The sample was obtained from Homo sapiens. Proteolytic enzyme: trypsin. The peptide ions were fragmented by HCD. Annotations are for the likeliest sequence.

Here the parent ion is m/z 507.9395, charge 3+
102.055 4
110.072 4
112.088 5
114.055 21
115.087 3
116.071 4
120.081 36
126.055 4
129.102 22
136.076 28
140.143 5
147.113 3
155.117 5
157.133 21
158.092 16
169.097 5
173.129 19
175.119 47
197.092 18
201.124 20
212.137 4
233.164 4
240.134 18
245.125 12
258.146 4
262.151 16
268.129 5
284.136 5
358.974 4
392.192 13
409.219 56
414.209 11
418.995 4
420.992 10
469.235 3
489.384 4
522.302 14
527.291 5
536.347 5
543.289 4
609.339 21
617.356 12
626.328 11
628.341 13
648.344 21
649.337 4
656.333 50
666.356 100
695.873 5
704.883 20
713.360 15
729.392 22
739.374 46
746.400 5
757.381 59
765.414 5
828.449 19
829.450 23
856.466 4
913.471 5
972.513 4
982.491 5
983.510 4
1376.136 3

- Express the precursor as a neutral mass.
  1520.797 Da, calculated as (m/z − 1.00728) × 3.

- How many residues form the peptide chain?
  Residue count: 14.

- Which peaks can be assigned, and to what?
  y1 175.12
y2 262.15
y3 409.22
y4 522.30
y5 609.34
y6 666.36
y7 765.41
y13++ 704.88
b1 114.06
b4 414.21
b5 527.29
b6 656.33
b7 757.38
b9 913.47
y1-NH3 158.09
y2-NH3 245.13
y3-NH3 392.19
y6-H2O 648.34
y6-NH3 649.34
y13-H2O++ 695.87
b7-H2O 739.37
b10-H2O 982.49
a6 628.34
a7 729.39
int. TV-CO 173.13
int. TV 201.12
int. TVG-H2O 240.13
int. TVG 258.15
imm(E) 102.06
imm(R-NH3) 112.09
imm(F) 120.08

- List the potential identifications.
  - (+42.01)-AGSRLETVGSIFSR	0.99

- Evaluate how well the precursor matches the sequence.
  Using the theoretical m/z of 507.9388, one obtains an error of +1.3 ppm.